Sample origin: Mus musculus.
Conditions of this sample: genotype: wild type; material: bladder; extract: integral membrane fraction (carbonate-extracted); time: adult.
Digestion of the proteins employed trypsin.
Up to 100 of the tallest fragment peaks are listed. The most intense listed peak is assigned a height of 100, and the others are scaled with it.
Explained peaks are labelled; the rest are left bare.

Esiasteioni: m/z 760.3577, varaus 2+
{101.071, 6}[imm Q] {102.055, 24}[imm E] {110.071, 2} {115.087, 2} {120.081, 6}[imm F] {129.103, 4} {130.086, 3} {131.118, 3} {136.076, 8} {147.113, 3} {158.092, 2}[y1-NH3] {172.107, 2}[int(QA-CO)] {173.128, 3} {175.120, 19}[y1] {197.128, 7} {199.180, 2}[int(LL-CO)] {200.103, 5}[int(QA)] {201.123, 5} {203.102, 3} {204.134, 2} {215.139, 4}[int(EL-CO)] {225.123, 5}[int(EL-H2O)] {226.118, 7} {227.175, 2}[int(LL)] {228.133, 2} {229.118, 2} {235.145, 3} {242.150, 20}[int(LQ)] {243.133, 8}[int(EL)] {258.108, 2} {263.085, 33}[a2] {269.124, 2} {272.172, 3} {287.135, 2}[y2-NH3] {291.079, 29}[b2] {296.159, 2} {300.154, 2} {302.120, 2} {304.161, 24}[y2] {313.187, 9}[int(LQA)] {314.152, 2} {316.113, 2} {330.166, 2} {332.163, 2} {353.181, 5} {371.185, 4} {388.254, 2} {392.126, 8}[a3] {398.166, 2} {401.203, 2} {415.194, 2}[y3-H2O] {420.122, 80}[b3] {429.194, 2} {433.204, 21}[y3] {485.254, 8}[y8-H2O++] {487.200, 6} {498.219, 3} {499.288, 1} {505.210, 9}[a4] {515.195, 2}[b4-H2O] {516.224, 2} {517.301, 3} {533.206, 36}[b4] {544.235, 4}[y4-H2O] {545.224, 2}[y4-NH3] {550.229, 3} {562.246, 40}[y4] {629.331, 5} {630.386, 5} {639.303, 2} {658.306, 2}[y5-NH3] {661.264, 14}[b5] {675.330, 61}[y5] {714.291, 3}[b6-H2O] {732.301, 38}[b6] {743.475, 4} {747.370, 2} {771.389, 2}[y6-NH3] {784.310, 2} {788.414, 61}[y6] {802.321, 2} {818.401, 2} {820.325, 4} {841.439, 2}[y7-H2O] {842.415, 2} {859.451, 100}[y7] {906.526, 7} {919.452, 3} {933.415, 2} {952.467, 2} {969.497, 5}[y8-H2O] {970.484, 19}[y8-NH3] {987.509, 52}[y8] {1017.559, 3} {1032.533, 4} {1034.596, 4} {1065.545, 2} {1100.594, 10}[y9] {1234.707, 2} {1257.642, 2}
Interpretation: C(+39.99)FELQALLEEER
P(correct): 0.75
Also possible: n/a